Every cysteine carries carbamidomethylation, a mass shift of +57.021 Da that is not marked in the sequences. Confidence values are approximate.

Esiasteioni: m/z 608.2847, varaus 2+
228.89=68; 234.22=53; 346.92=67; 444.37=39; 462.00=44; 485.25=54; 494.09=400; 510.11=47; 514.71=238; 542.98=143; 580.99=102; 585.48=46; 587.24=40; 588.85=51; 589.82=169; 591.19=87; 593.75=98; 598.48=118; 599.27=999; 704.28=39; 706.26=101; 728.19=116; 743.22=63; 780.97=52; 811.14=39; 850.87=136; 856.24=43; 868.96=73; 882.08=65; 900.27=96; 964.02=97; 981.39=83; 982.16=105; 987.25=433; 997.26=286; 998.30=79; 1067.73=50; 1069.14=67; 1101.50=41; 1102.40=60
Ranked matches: {"LDSGDM[+15.9949]AYISK": 0.99}
Theoretical neutral mass: 1214.5489 Da
Precursor error: +4.9 ppm
Bonds covered: 9 of 10
Organism: Trichococcus patagoniensis
Order taken from the database: G4-D5
Fragment assignments: b2 228.89 | y3 346.92 | y9^2 494.09 | y4 510.11 | y5 580.99 | p-H2O^2 599.27 | b7 706.26 | y6 728.19 | b8 868.96 | y8-H2O 882.08 | y8 900.27 | b9-H2O 964.02 | b9 982.16 | y9 987.25 | b10 1069.14 | y10 1102.40

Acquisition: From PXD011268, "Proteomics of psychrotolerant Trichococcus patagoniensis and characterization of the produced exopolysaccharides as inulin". The sample derives from Trichococcus patagoniensis. The sample: strain: DSM 18806T; material: cells; treatment: growth at 0 °C; extract: French press lysate, in-gel tryptic digest; fraction: gel slice b. Protein cleavage by trypsin. Spectra were acquired by CID fragmentation; the instrument was LTQ Orbitrap. Expect fragment mass errors of up to 0.5 m/z.